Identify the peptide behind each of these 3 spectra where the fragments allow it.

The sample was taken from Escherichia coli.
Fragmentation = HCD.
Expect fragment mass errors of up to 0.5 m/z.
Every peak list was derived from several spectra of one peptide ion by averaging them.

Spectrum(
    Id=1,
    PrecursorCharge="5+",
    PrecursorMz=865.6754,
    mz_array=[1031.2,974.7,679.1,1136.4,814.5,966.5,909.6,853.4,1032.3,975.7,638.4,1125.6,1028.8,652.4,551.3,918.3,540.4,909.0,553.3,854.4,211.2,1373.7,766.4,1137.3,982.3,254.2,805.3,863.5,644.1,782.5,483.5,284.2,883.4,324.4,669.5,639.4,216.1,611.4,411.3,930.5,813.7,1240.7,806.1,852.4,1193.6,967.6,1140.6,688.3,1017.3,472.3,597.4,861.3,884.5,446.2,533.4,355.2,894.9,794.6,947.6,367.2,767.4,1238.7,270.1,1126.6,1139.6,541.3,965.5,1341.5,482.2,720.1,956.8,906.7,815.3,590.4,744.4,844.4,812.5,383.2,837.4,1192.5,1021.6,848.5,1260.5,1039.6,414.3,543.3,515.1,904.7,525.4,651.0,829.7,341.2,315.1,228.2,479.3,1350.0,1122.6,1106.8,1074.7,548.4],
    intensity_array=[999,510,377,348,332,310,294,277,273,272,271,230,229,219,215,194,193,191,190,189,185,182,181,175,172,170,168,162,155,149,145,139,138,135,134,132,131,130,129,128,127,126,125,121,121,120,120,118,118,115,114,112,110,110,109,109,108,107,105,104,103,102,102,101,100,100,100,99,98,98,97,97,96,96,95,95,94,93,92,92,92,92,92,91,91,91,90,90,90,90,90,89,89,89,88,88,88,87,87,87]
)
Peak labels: y3 at 367.2, y4 at 482.2, y5 at 553.3, y6 at 652.4, y8 at 909.6, y10 at 1139.6, y12 at 1373.7, b4 at 411.3, b6 at 597.4, b10 at 1021.6, b21++ at 1031.2, b23++ at 1136.4, b27++ at 1350.0, y10-NH3 at 1122.6, y22++ or b24++ at 1192.5
Call: GKQPGEVEVPVIGGHSGVTIL[Label:13C(6)]PLLSQVPGVSFTEQEVADL[Label:13C(6)]TK, probability 0.90
Molecular formula: C181[13C]12H315N49O62; Theoretical neutral mass: 4323.3405 Da

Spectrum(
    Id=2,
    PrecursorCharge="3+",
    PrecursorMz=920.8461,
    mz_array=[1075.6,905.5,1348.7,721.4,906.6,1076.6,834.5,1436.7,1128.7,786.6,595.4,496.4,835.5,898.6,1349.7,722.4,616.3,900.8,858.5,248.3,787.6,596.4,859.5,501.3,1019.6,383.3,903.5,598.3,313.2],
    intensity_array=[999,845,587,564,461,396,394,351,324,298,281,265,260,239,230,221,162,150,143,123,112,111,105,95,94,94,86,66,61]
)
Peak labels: y7 at 721.4, y8 at 834.5, y9 at 905.5, y11 at 1075.6, y14 at 1348.7, b5 at 501.3, b8 at 786.6, b23-H2O++ at 1128.7, a3 at 248.3, y7 13C at 722.4, b8 13C at 787.6, y8 13C at 835.5, y9 13C at 906.6, y11 13C at 1076.6, y14 13C at 1349.7
Call: GVL[Label:13C(6)]KPGVELVEPTSGN[Deamidated]TGIALAYVAAAR, probability 0.90
Molecular formula: C117[13C]6H204N32O39; Theoretical neutral mass: 2759.5165 Da

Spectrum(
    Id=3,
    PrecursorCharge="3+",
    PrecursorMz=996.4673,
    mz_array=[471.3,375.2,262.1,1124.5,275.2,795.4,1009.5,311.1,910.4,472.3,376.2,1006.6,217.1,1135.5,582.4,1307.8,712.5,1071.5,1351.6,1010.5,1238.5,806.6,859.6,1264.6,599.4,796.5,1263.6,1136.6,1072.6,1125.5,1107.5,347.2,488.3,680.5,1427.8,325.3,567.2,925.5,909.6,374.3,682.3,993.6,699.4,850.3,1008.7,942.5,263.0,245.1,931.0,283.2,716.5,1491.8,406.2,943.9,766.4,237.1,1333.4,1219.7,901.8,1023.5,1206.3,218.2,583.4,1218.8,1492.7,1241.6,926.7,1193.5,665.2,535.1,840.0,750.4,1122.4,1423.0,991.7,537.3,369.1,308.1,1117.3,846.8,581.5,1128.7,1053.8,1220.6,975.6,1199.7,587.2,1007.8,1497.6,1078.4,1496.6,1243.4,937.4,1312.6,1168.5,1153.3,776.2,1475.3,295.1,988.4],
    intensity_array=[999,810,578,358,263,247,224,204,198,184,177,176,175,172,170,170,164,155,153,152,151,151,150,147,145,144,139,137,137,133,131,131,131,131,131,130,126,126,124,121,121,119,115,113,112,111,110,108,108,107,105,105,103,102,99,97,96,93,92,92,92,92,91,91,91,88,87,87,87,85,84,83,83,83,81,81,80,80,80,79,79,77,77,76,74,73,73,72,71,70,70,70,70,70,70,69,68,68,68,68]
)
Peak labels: y2 at 218.2, y3 at 275.2, y4 at 374.3, y5 at 471.3, y6 at 599.4, y7 at 712.5, y8 at 859.6, y9 at 1006.6, y10 at 1135.5, y11 at 1263.6, y13 at 1491.8, y16++ at 910.4, y22++ at 1193.5, b2 at 262.1, b3 at 375.2, b4 at 488.3, b7 at 716.5, b11 at 1168.5, b14 at 1496.6, b15++ at 806.6, b18++ at 991.7, b23++ at 1307.8, y6-H2O at 581.5, b2-NH3 at 245.1, b12-H2O at 1264.6, a3 at 347.2, b13++ or b7-NH3 at 699.4, b3 13C at 376.2, y5 13C at 472.3, y13 13C at 1492.7, b14 13C at 1497.6
Call: M[Oxidation]NIINGGEHADNN[Deamidated]VDIQEFM[Oxidation]IQPVGAK, probability 0.60; or M[Oxidation]NIINGGEHADN[Deamidated]NVDIQEFM[Oxidation]IQPVGAK, probability 0.35
The site of the modification is ambiguous.